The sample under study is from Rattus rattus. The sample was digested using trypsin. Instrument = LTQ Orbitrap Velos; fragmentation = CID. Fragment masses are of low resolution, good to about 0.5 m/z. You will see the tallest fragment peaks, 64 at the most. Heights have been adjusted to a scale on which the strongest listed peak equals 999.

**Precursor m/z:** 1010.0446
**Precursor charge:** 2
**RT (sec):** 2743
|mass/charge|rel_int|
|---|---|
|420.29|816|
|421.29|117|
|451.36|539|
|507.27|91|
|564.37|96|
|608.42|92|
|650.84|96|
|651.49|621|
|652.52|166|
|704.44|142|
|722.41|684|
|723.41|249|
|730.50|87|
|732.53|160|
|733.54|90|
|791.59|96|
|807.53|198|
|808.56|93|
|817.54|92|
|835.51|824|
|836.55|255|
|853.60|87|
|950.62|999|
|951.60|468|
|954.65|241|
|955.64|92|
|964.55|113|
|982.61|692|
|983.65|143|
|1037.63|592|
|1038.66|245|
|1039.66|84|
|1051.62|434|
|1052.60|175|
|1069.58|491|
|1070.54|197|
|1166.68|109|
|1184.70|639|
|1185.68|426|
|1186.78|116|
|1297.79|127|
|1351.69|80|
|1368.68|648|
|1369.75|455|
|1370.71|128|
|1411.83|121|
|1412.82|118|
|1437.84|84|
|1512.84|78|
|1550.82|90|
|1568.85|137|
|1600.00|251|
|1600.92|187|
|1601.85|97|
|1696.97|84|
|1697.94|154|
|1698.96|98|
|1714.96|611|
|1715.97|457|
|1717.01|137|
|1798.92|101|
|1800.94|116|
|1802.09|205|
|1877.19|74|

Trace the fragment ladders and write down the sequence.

Neutral mass 2018.075 Da (precursor m/z 1010.0446, 2+).

The y ions, taken from the C-terminus, build up from water plus a proton (19.018):
y1 451.36: +432.34 = K(+304.21)
y2 564.37: +113.01 = L/I
y3 651.49: +87.12 = S
y5 853.60: +202.11 = tentatively A + M, or D + S, or T + T, order unknown
y6 950.62: +97.02 = P
y7 1037.63: +87.01 = S
y8 1184.70: +147.07 = F
y9 1297.79: +113.09 = L/I
y10 1411.83: +114.04 = N
y11 1512.84: +101.01 = T
y12 1600.00: +87.16 = S
Gap from the last y ion to MH+: 419.08 = D with the terminal +304.21

Take a proton (1.007) as the start and read the b series from the N-terminus:
b1 420.29: +419.28 = D with the terminal +304.21
b2 507.27: +86.98 = S
b3 608.42: +101.15 = T
b4 722.41: +113.99 = N
b5 835.51: +113.10 = L/I
b6 982.61: +147.10 = F
b7 1069.58: +86.97 = S
b8 1166.68: +97.10 = P
b10 1368.68: +202.00 = tentatively A + M, or D + S, or T + T, order unknown
b12 1568.85: +200.17 = tentatively A + E, or L/I + S, or T + V, order unknown
MH+ - H2O - last b ion: 432.22 = K(+304.21)

Combined: [iTRAQ8plex]-DSTNLFSP{202.00}SLK[iTRAQ8plex]. These steps give only the mass of each gap. Read L as L or I.

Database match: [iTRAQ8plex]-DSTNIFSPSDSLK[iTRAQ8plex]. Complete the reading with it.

SD weighs 202.059, for the gap of 202.00.
Calculated mass 2018.078 Da; observed 2018.075 Da.

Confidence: 0.99
Labelled peaks:
  950.62 y6
  835.51 b5
  420.29 b1
  982.61 b6
  722.41 b4
  1368.68 b10
  1184.70 y8
  651.49 y3
  1037.63 y7
  451.36 y1
  1069.58 b7
  951.60 y6 M+1
  1369.75 b10 M+1
  1051.62 b7-H2O
  1185.68 y8 M+1
  1600.00 y12
  723.41 b4 M+1
  1038.66 y7 M+1
  807.53 a5
  1070.54 b7 M+1
  1600.92 y12 M+1
  652.52 y3 M+1
  983.65 b6 M+1
  704.44 b4-H2O
  1568.85 b12
  1297.79 y9
  1411.83 y10
  1412.82 y10 M+1
  421.29 b1 M+1
  964.55 b6-H2O
  1166.68 b8
  791.59 y12-H2O++
  564.37 y2
  817.54 b5-H2O
  608.42 b3
  507.27 b2
  1550.82 b12-H2O
  853.60 y5
  1351.69 b10-NH3
  1512.84 y11